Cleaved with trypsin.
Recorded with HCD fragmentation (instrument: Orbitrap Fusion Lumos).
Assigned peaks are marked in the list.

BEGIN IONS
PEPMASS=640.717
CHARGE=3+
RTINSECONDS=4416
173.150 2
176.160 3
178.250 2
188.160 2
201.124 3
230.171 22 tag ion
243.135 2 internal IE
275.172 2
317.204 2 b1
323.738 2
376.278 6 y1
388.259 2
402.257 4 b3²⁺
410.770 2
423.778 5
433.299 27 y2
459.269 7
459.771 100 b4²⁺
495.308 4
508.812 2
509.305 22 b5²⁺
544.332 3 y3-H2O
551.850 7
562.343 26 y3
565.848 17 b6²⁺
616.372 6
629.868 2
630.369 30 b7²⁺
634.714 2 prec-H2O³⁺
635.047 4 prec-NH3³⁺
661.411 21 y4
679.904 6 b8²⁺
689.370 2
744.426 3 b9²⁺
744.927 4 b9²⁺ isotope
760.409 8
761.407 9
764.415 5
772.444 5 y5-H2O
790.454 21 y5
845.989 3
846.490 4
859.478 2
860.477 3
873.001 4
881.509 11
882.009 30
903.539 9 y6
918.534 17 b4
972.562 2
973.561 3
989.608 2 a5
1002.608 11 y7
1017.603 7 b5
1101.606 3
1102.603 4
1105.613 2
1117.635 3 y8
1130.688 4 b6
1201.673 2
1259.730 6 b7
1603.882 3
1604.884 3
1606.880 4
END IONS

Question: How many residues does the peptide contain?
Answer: Peptide length = 11 residues.

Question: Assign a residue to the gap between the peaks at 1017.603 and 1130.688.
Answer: The gap equals 113.085 and corresponds to leucine or isoleucine (L/I), which has a residue mass of 113.084.

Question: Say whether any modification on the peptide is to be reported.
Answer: Yes; a TMT 6/10/11-plex tag on the N-terminus, a TMT 6/10/11-plex tag on K2 and a TMT 6/10/11-plex tag on K11.

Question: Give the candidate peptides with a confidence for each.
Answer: (+229.16)-SK(+229.16)EDVIEVEGK(+229.16) - very strong, 99%

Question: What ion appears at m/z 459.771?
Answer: Peak at m/z 459.771, assigned b4²⁺: the first 4 residues (SKED), charge 2+.

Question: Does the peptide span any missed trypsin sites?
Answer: 1: after K2.